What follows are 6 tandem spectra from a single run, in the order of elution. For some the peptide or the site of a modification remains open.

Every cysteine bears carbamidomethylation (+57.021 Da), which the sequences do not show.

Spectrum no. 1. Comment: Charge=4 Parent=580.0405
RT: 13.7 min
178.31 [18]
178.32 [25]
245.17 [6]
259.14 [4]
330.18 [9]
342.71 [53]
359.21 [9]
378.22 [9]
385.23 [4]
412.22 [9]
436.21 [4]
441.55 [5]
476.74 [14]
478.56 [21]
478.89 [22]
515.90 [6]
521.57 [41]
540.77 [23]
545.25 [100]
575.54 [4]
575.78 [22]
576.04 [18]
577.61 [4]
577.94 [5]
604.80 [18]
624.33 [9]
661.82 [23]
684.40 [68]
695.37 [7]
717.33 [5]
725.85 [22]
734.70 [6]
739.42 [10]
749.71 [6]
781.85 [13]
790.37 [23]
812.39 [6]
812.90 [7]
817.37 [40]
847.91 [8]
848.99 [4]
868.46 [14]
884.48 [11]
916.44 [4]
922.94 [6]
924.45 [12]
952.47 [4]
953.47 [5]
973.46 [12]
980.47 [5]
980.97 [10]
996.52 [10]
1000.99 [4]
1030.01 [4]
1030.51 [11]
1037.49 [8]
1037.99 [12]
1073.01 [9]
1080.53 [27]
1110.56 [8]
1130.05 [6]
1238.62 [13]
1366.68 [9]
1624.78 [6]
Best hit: RANQHAQEQQNQEAPPTLTR (confidence 0.99)
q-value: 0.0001; Measured neutral mass: 2316.133 Da; Order taken from the database: T19-R20
Peak annotations:
245.17	c2
259.14	y2-NH3
342.71	y6^2
359.21	c3
378.22	y7^2
412.22	c7^2
441.55	c11^3
476.74	c8^2
478.56	b12^3
478.89	b12^3 13C
521.57	b13^3
540.77	c9^2
545.25	b14^3
575.54	precursor-H2O^4
575.78	precursor-NH3^4
576.04	precursor-NH3^4 13C
577.61	b15^3
577.94	b15^3 13C
604.80	c10^2
624.33	c5
661.82	c11^2
684.40	y6
695.37	c6
717.33	b12^2
725.85	c12^2
739.42	z7
781.85	b13^2
790.37	c13^2
812.39	z14^2
812.90	z14^2 13C
817.37	b14^2
847.91	z15^2
868.46	z8
884.48	y8
916.44	z16^2
922.94	c16^2
924.45	y16^2
952.47	c8
953.47	c8 13C
973.46	c17^2
980.47	z17^2
980.97	z17^2 13C
996.52	z9
1030.01	c18^2
1037.49	z18^2
1037.99	z18^2 13C
1073.01	z19^2
1080.53	c9
1110.56	z10
1238.62	z11
1366.68	z12

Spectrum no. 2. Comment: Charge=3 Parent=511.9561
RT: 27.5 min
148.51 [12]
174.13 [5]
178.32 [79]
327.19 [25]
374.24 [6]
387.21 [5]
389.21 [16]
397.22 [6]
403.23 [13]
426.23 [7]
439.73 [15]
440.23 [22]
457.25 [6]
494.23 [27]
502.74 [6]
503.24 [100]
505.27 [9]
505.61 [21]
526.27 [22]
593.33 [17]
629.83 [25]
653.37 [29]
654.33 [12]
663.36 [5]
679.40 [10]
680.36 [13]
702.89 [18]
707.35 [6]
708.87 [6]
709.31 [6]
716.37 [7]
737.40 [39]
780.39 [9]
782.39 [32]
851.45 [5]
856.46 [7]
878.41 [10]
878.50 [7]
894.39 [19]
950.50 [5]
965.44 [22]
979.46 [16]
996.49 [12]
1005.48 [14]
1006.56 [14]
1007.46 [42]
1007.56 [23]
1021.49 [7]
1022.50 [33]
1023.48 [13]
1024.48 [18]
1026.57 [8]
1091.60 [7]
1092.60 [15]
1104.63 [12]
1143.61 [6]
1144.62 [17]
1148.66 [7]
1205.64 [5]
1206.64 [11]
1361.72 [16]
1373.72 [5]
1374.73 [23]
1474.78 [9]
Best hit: RHPTLGDGVVVGAGAK (confidence 0.90)
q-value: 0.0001; Measured neutral mass: 1532.846 Da; Order taken from the database: H2-T4, D7-G8, G12-A15
Peak annotations:
174.13	c1
387.21	z5
403.23	y5
426.23	c8^2
457.25	z11^2
679.40	c6
702.89	c15^2
851.45	c8
856.46	z10
1026.57	z12
1148.66	c11
1361.72	z15

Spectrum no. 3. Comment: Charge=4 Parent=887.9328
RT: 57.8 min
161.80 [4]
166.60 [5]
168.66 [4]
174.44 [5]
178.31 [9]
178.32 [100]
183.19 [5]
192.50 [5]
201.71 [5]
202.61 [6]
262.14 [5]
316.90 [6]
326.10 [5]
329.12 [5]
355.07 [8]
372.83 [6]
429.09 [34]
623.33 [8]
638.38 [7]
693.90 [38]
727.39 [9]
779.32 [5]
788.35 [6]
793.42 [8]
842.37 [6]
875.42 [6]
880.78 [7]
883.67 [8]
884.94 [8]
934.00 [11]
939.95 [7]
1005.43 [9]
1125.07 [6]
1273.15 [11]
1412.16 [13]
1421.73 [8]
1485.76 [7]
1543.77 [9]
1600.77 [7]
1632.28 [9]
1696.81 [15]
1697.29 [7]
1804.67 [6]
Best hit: AM(ox)NDDEKPAEPSANPVPPAQPVHPQATQPITER (confidence 0.60)
Measured neutral mass: 3547.702 Da
Peak annotations:
727.39	z6
793.42	z14^2
883.67	precursor-NH3^4
934.00	y17^2
1005.43	c9
1273.15	z24^2
1412.16	c27^2
1485.76	z28^2
1600.77	z30^2

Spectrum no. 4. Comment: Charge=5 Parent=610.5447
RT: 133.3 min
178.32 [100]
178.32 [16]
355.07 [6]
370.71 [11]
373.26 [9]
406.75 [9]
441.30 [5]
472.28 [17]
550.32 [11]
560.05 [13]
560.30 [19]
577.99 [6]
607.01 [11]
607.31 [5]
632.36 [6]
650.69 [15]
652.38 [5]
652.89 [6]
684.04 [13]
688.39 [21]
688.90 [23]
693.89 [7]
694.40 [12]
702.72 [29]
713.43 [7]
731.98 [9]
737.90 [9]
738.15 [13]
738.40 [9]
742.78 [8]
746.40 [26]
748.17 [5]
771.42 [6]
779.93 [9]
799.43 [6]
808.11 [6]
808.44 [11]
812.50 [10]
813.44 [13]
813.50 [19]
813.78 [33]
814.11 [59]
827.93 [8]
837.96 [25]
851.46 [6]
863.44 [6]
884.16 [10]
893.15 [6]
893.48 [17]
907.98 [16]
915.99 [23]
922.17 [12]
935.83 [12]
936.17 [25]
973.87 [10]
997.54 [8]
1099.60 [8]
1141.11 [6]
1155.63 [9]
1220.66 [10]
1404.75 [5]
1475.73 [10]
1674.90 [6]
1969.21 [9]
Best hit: KVQLPFVMGVMADLAGKPAEPLAPVADRK (confidence 0.90)
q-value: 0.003; Measured neutral mass: 3047.687 Da; Order taken from the database: K1-V2, L4-F6, G9-V10, D13-G16, P18-L22, A23-R28
Peak annotations:
370.71	z7^2
373.26	c3
406.75	b7^2
472.28	b8^2
550.32	b10^2
577.99	z17^3
607.01	y18^3
632.36	y12^2
650.69	y19^3
688.39	z13^2
688.90	z13^2 13C
702.72	y21^3
713.43	b6
746.40	y22^3
812.50	b7
837.96	c16^2
893.15	z26^3
893.48	b17^2
935.83	z27^3
936.17	z27^3 13C
973.87	c28^3
1155.63	c22^2
1674.90	c16

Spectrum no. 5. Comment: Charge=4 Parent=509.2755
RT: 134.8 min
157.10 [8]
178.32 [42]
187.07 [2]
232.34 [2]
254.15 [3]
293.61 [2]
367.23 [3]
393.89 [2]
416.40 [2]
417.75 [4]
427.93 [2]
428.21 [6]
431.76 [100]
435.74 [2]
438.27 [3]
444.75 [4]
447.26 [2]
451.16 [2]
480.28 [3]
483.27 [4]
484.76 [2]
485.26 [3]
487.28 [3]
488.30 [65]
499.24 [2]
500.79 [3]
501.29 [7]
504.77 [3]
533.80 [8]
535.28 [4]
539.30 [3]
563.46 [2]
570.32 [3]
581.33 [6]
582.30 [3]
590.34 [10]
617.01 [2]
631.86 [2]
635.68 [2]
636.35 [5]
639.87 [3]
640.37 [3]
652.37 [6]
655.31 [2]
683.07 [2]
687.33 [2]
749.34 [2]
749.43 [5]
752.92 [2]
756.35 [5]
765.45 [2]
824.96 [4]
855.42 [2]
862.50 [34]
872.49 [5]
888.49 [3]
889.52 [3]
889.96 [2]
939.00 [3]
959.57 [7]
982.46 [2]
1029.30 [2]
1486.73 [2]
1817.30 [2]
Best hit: DAAQGAELVITMLPAAAHVR (confidence 0.65) or DAAQGAELVLTMLPAAAHVR (confidence 0.25)
Measured neutral mass: 2033.073 Da
Peak annotations (best match):
187.07	b2
393.89	y11^3
417.75	y8^2
483.27	y9^2
504.77	precursor-H2O^4
533.80	y10^2
581.33	y11-H2O^2
590.34	y11^2
631.86	z12^2
639.87	y12^2
640.37	y12^2 13C
752.92	z14^2
756.35	b8
824.96	y16^2
855.42	b9
939.00	c19^2

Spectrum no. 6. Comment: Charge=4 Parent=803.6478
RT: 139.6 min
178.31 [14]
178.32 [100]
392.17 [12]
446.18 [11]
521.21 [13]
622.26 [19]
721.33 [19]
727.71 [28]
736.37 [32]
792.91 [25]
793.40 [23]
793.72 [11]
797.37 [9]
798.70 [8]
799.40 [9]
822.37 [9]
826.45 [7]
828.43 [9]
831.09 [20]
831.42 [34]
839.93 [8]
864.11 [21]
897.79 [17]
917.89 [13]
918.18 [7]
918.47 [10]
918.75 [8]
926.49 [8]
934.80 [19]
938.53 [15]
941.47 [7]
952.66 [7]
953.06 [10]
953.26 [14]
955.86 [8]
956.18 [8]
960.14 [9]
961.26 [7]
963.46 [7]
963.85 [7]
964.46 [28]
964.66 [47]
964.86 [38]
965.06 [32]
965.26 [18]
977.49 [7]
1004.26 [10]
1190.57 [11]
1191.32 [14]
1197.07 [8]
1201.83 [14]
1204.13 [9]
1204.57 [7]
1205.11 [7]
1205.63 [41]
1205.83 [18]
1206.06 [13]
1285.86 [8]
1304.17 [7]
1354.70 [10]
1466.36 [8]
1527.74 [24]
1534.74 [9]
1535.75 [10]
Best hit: AGVPVQDIEM(ox)WQFHPTGIAGAGVLVTEGCR (confidence 0.90)
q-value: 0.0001; Measured neutral mass: 3210.562 Da; Order taken from the database: A1-E9, M10-W11, Q12-F13, H14-L24, G28-C29
Peak annotations:
392.17	y3
521.21	y4
622.26	y5
721.33	y6
799.40	precursor-NH3^4
839.93	z17^2
918.47	z8+H
926.49	c9
977.49	z19^2
1304.17	c25^2
1354.70	c26^2
1527.74	c29^2
1534.74	c13
1535.75	c13 13C

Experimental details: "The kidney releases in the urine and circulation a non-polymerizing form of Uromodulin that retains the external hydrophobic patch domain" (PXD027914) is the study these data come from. Experimental condition: organism: Homo sapiens; method: Orbitrap Fusion Lumos, trypsin digest, EThcD. The digestion used trypsin. Which fragmentation method? EThcD.